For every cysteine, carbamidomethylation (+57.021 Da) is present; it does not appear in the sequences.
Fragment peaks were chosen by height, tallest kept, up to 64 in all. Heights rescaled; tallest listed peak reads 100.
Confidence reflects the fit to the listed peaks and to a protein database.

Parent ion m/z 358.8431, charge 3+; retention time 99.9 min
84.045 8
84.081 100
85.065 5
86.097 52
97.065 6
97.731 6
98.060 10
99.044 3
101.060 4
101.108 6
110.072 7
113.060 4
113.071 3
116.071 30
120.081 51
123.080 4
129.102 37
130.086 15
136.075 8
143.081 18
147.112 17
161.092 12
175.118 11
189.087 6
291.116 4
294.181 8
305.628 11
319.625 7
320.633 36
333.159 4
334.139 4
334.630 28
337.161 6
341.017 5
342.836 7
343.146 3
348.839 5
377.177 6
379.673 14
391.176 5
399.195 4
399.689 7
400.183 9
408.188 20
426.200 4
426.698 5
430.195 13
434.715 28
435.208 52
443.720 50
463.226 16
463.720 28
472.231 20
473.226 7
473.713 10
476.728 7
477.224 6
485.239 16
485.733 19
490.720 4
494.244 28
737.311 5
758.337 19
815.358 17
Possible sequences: {"TSKPDTFIK, carrying a calcium ion in place of two protons (+37.947 Da) at an undetermined site": "90%"}
Source protein: Androglobin (Adgb, G3UZ78) | Residues: 1138-1146 | Species: Mus musculus
Identified fragments: 84.081 [imm(K-17)], 86.097 [imm(L/I)], 101.108 [imm(K)], 120.081 [imm(F)], 129.102 [y(1)-18], 130.086 [y(1)-17], 147.112 [y(1)], 161.092 [a(2)], 189.087 [b(2)], 334.630 [b(6)(2+)], 379.673 [y(6)(2+)], 434.715 [y(7)-18(2+)], 435.208 [y(7)-17(2+)], 443.720 [y(7)(2+)], 758.337 [y(6)]

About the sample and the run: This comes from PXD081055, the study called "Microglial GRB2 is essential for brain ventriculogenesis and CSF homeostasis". Species: Mus musculus. The study asks how loss of the adaptor protein GRB2 in microglia affects brain development and cerebrospinal fluid homeostasis. Whole brains from control (Grb2 fl/fl) mice and hydrocephalic mice with microglia-specific Grb2 deletion (Cx3cr1-Cre Grb2 fl/fl) were compared by label-free proteomics. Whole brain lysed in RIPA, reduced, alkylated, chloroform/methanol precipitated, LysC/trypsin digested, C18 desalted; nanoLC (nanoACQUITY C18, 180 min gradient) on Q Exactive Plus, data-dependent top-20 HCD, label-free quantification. The sample: material: whole brain; genotype: microglia-specific Grb2 knockout (Cx3cr1-Cre Grb2 fl/fl); health: hydrocephalus. Proteins were cut into peptides with trypsin. Spectra from Q Exactive Plus, fragmentation method HCD.